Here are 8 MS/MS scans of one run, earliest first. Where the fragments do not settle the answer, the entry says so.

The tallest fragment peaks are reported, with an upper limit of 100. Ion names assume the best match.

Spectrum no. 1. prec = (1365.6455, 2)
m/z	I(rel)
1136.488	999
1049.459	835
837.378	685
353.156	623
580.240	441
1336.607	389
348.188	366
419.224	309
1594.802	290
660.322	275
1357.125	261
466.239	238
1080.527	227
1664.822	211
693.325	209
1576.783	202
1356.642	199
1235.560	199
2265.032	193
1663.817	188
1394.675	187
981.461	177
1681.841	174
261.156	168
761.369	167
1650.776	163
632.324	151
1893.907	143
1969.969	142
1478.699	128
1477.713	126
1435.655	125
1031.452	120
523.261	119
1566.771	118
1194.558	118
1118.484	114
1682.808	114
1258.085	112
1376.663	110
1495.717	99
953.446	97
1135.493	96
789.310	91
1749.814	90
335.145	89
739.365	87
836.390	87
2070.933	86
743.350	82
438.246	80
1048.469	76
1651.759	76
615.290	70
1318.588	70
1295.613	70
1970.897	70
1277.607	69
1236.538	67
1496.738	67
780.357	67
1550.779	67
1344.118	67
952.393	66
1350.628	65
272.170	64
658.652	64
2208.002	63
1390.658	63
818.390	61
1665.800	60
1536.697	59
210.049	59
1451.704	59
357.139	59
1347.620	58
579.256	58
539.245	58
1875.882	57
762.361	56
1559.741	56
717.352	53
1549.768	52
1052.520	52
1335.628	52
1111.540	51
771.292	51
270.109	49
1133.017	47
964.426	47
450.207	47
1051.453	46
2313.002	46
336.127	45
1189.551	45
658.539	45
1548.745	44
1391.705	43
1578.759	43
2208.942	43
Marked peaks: none
Ranked matches: unassigned

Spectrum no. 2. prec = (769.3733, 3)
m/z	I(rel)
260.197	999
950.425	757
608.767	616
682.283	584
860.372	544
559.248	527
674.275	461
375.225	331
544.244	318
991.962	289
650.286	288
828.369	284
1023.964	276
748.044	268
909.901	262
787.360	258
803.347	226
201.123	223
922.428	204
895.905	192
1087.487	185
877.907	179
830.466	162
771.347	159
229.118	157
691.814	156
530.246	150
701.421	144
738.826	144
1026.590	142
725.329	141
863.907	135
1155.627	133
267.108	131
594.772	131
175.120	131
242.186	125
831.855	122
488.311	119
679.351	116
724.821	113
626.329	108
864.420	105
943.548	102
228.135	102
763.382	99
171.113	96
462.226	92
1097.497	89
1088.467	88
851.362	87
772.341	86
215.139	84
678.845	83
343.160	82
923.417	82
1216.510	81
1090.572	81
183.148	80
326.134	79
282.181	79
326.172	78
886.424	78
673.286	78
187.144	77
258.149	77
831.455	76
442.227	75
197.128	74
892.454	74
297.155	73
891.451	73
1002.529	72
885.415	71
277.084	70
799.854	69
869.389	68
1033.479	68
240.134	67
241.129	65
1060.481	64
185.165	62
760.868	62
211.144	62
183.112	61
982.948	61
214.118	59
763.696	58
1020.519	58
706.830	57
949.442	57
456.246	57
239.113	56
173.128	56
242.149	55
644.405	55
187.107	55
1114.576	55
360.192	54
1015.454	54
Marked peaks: y(2) +LK = 260.197 | y(3) +D = 375.225 | y(4) +I = 488.311 | y(6) +GV = 644.405 | y(7) +G = 701.421 | y(8) +E = 830.466 | y(9) +I = 943.548 | y(10) +M(ox) = 1090.572 | y(12)^2 +HE = 678.845 | b(5) = 559.248 | b(6) +D = 674.275 | b(7) +L = 787.360 | b(8) +Y = 950.425 | b(9) +H = 1087.487 | b(9)^2 = 544.244 | b(10)^2 +E = 608.767 | b(11)^2 +M(ox) = 682.283 | b(12)^2 +I = 738.826 | b(13)^2 +E = 803.347 | b(14)^2 +G = 831.855 | b(15)^2 +G = 860.372 | b(16)^2 +V = 909.901 | b(18)^2 +ID = 1023.964 | y(2)-H2O = 242.186 | y(10)-CH4SO = 1026.590 | y(11)-CH4SO = 1155.627 | b(2)-NH3 = 241.129 | b(11)-H2O^2 = 673.286 | b(15)-H2O^2 = 851.362 | b(18)-NH3^2 = 1015.454 | a(8) = 922.428 | prec-CH4SO^3 = 748.044 | prec-NH3^3 = 763.696 | internal DL-CO = 201.123 | internal GGV = 214.118 | internal DL = 229.118 | internal HE-CO = 239.113 | internal HE = 267.108 | internal EM(ox) = 277.084 | internal EGGV = 343.160 | y(12)^2 isotope = 679.351
Ranked matches: {"TREGN(deam)DLYHEM(ox)IEGGVIDLK": 0.98}
Protein: ATP synthase subunit beta, mitochondrial (atp-2, P46561)

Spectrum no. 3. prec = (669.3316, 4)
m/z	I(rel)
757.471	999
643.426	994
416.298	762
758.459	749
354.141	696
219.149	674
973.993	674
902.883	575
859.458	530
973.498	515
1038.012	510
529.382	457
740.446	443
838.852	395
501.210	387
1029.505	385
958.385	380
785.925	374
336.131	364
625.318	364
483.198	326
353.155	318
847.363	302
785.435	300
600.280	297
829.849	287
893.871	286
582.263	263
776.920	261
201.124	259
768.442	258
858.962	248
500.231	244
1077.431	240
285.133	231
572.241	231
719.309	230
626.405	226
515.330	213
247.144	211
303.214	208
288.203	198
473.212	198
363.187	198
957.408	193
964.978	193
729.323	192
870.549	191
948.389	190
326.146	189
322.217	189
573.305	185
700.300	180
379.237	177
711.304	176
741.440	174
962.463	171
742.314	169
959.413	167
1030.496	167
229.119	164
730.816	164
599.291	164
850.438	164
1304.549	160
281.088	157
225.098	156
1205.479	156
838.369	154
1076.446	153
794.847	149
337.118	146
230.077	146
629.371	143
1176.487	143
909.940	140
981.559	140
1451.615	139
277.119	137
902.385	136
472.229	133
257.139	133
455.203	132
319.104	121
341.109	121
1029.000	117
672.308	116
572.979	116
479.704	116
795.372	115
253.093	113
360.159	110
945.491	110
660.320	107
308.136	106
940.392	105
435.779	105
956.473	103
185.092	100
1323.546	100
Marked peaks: y(2) +RK = 303.214 | y(3) +L = 416.298 | y(4) +L = 529.382 | y(5) +N = 643.426 | y(5)^2 = 322.217 | y(6) +N = 757.471 | y(6)^2 = 379.237 | y(7) +I = 870.549 | y(7)^2 = 435.779 | y(13)^2 = 785.435 | y(14)^2 +F = 858.962 | y(14)^3 = 572.979 | y(17)^2 +GGD = 973.498 | y(18)^2 +E = 1038.012 | b(3) +TN(deam)H = 354.141 | b(4) +F = 501.210 | b(5) +V = 600.280 | b(6) +E = 729.323 | b(9) +GGD = 958.385 | b(9)^2 = 479.704 | b(15)^2 = 838.852 | b(16)^2 +Q = 902.883 | b(17)^2 +I = 959.413 | y(5)-NH3 = 626.405 | y(6)-NH3 = 740.446 | y(13)-NH3^2 = 776.920 | y(14)-NH3^2 = 850.438 | y(17)-NH3^2 = 964.978 | y(18)-H2O^2 = 1029.000 | y(18)-NH3^2 = 1029.505 | b(3)-H2O = 336.131 | b(3)-NH3 = 337.118 | b(4)-H2O = 483.198 | b(5)-H2O = 582.263 | b(6)-H2O = 711.304 | b(9)-H2O = 940.392 | b(15)-H2O^2 = 829.849 | b(16)-H2O^2 = 893.871 | a(3) = 326.146 | a(4) = 473.212 | internal VE-CO = 201.124 | internal FV-CO = 219.149 | internal N(deam)H-CO = 225.098 | internal VE = 229.119 | internal GGD = 230.077 | internal FV = 247.144 | internal N(deam)H = 253.093 | internal HF-CO = 257.139 | internal HF = 285.133 | y(17)^2 isotope = 973.993
Ranked matches: {"TN(deam)HFVEGGDFGNREDQINNLLRK": 0.95}
Protein: Large ribosomal subunit protein uL30 (rpl-7, O01802)

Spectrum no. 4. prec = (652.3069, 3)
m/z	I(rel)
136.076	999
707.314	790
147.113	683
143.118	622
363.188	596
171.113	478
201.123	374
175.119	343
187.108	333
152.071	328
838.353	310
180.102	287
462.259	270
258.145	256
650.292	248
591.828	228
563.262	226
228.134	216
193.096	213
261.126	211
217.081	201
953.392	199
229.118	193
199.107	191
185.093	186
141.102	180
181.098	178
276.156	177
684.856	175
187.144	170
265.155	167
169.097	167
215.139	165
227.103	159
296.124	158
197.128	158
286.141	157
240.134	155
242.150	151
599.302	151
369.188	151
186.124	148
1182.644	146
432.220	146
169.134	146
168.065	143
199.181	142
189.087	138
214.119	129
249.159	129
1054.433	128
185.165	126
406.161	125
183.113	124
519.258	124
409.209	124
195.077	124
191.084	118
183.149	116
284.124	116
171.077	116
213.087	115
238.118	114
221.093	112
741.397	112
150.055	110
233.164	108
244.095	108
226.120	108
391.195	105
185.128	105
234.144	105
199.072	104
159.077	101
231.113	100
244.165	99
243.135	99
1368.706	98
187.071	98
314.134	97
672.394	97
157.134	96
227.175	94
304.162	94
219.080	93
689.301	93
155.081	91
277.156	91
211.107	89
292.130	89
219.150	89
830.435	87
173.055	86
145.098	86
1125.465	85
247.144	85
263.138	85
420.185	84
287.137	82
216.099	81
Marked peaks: y(1) +R = 175.119 | y(2) +E = 304.162 | y(3) +Q = 432.220 | y(4) +M = 563.262 | y(5) +S = 650.292 | y(6) +G = 707.314 | y(7) +M = 838.353 | y(8) +D = 953.392 | y(9) +T = 1054.433 | y(10) +A = 1125.465 | b(2) +AV = 171.113 | b(3) +G = 228.134 | b(4) +Y = 391.195 | b(5) +Q = 519.258 | b(8) +PTL = 830.435 | y(2)-NH3 = 287.137 | y(6)-H2O = 689.301 | a(2) = 143.118 | internal PTLATD = 599.302 | imm. Y = 136.076
Ranked matches: {"AVGYQPTLATDMGSMQER": 0.99}
Protein: ATP synthase subunit beta, mitochondrial (atp-2, P46561)

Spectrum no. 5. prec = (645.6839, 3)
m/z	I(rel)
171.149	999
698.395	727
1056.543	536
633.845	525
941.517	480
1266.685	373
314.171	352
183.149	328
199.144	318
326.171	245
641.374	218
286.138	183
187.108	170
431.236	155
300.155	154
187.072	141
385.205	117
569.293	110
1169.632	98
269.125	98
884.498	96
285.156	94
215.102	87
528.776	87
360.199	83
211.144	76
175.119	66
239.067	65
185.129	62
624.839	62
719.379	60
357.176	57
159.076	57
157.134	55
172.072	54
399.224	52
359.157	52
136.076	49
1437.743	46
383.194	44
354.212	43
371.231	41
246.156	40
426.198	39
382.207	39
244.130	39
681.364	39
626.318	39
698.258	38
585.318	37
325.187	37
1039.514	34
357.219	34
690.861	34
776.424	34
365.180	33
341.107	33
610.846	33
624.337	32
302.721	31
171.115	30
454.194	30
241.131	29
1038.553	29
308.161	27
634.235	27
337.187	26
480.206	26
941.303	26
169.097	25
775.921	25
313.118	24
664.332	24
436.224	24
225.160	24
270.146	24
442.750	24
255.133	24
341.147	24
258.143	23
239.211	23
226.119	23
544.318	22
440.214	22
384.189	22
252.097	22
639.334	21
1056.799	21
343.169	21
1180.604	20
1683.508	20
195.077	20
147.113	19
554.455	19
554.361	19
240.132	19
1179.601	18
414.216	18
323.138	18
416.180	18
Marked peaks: y(1) +R = 175.119 | y(2) +A = 246.156 | y(3) +N = 360.199 | y(4) +A = 431.236 | y(5) +I = 544.318 | y(6) +P = 641.374 | y(7) +G = 698.395 | y(8) +K(cm) = 884.498 | y(8)^2 = 442.750 | y(9) +G = 941.517 | y(10) +D = 1056.543 | y(10)^2 = 528.776 | y(11) +I = 1169.632 | y(11)^2 = 585.318 | y(12) +P = 1266.685 | y(12)^2 = 633.845 | y(13)^2 +N = 690.861 | y(14) +G = 1437.743 | y(14)^2 = 719.379 | y(15)^2 +L = 775.921 | b(2) +VV = 199.144 | b(3) +D = 314.171 | b(4) +A = 385.205 | y(3)-NH3 = 343.169 | y(7)-NH3 = 681.364 | y(10)-NH3 = 1039.514 | y(12)-H2O^2 = 624.839 | a(2) = 171.149 | internal AL-CO = 157.134 | internal DA-CO = 159.076 | internal LG = 171.115 | internal GN = 172.072 | internal PI-CO = 183.149 | internal AL = 185.129 | internal DA = 187.072 | internal VD-CO = 187.108 | internal PI = 211.144 | internal VD = 215.102 | internal GK(cm) = 244.130 | internal GNP = 269.125 | internal LGN = 285.156 | internal VDA = 286.138 | internal DAL = 300.155 | internal NPI = 325.187 | internal PID = 326.171 | internal DALG = 357.176 | internal DGK(cm) = 359.157 | internal LGNP = 382.207 | internal PIDG = 383.194 | internal VDAL = 399.224 | internal DGK(cm)G = 416.180 | internal NPID = 440.214 | internal PIDGK(cm) = 569.293 | internal PIDGK(cm)G = 626.318 | y(15)^2 isotope = 776.424
Ranked matches: {"VVDALGNPIDGK(cm)GPIANAR": 0.75}

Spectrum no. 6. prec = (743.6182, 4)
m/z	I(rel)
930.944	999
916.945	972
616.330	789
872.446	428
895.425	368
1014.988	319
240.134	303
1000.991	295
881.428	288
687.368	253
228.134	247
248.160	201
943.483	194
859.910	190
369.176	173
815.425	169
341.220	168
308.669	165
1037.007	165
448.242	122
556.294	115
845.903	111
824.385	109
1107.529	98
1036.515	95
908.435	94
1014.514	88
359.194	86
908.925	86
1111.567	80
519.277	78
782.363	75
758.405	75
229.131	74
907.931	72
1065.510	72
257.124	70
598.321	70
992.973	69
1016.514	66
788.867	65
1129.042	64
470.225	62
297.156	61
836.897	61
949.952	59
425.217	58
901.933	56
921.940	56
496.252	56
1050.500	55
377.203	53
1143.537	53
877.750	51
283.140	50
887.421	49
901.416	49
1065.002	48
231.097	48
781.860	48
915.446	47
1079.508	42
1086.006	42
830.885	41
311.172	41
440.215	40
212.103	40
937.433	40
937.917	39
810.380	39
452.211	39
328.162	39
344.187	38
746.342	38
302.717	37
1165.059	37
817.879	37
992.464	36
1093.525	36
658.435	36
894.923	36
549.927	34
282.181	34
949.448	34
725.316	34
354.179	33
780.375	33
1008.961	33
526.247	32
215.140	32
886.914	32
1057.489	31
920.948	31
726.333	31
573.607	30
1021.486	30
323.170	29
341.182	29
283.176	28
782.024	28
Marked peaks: none
Ranked matches: none found

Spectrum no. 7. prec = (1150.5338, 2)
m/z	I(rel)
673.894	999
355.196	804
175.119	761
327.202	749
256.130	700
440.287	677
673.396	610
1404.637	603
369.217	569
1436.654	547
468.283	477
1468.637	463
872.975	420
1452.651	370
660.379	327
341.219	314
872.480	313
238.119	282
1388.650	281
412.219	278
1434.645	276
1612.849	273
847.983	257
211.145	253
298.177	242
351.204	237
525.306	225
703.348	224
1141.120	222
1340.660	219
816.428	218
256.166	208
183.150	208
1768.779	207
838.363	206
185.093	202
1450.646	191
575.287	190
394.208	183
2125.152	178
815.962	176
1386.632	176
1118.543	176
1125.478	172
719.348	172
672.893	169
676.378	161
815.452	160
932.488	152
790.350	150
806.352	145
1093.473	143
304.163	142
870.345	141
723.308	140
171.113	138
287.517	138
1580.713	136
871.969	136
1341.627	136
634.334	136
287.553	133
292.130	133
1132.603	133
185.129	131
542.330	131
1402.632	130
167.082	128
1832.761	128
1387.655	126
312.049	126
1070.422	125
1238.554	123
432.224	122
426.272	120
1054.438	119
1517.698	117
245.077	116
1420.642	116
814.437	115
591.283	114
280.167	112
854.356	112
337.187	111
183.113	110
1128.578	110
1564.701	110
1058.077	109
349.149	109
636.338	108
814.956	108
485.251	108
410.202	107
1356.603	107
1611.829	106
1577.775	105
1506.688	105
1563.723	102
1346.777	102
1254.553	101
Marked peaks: none
Ranked matches: no peptide assigned

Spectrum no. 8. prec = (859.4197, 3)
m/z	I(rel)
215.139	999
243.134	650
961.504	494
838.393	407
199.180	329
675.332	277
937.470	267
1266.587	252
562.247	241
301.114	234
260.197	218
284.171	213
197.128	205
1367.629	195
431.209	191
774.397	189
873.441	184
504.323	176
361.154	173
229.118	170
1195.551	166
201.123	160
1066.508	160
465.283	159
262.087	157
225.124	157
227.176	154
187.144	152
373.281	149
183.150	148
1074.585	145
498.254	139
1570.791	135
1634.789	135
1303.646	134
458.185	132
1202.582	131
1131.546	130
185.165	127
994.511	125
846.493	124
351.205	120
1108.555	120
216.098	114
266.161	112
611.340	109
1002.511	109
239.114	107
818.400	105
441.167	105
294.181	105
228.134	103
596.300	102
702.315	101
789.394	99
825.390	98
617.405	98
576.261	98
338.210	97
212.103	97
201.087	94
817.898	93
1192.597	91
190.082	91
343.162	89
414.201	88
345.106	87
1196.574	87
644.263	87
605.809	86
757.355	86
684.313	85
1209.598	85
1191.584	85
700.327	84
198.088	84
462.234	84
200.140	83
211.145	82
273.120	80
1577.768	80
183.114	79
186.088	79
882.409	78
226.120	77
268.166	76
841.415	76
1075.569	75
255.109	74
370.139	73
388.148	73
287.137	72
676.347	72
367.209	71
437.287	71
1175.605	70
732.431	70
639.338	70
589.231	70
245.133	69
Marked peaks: y(2) +HK = 284.171 | y(3) +M(ox) = 431.209 | y(4) +M = 562.247 | y(5) +L = 675.332 | y(6) +Y = 838.393 | y(7) +V = 937.470 | y(8) +E = 1066.508 | y(9) +E = 1195.551 | y(10) +A = 1266.587 | y(11) +T = 1367.629 | y(11)^2 = 684.313 | y(13) +PL = 1577.768 | y(13)^2 = 789.394 | y(14) +G = 1634.789 | y(14)^2 = 817.898 | b(2) +EL = 243.134 | b(12) = 1209.598 | y(2)-H2O = 266.161 | y(3)-CH4SO = 367.209 | y(6)-CH4SO = 774.397 | y(8)-CH4SO = 1002.511 | y(9)-CH4SO = 1131.546 | y(10)-CH4SO = 1202.582 | y(14)-CH4SO = 1570.791 | b(2)-H2O = 225.124 | b(3)-H2O = 338.210 | b(12)-H2O = 1191.584 | b(12)-NH3 = 1192.597 | a(2) = 215.139 | internal GQS-H2O = 255.109 | internal GPL = 268.166 | internal GQS = 273.120 | internal QSA = 287.137 | internal N(deam)GQ = 301.114 | internal N(deam)GQS = 388.148 | internal LN(deam)GQ = 414.201 | y(14)^2 isotope = 818.400
Ranked matches: {"ELLN(deam)GQSAQGPLTAEEVYLMM(ox)HK": 0.85, "ELLNGQSAQ(deam)GPLTAEEVYLMM(ox)HK": 0.05}
Same sequence; the site is what is uncertain.
Protein: Probable glycerol-3-phosphate dehydrogenase 2 (gpdh-2, P34517)

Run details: The study's record names Caenorhabditis elegans and Homo sapiens. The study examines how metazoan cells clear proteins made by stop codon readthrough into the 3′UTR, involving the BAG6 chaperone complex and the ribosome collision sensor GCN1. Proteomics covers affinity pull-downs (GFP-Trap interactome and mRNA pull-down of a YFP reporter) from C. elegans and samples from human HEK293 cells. Enzymatic digestion was performed using trypsin. Precursors were fragmented using HCD; instrument: Q Exactive HF.